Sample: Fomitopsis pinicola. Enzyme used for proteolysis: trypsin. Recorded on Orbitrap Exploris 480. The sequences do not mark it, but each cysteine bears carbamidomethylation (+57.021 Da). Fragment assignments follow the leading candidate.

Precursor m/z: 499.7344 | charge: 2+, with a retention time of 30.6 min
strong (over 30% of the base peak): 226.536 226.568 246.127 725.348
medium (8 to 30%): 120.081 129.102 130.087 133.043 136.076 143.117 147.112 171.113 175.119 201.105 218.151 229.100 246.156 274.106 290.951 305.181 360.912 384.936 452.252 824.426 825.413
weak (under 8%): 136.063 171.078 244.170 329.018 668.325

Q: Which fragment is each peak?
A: {"y1": 147.112, "y2": 218.151, "y3": 305.181, "y4": 452.252, "y6": 668.325, "y7": 725.348, "y1-H2O": 129.102, "y1-NH3": 130.087, "a1": 133.043, "a2": 246.127, "internal LG-CO": 143.117, "internal LG": 171.113, "internal GTD": 274.106, "imm. F": 120.081}

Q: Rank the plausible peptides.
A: CLGTDFSAK
Confidence: almost certain, 99%

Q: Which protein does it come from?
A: Linoleate diol synthase (FOMPIDRAFT_99109, S8FQU7, Fomitopsis schrenkii), residues 988 to 996.

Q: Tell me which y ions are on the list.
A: y1, y2, y3, y4, y6 and y7.

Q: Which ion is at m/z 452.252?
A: The ion y4 gives the peak at m/z 452.252; it corresponds to the last 4 residues (FSAK), charge 1+.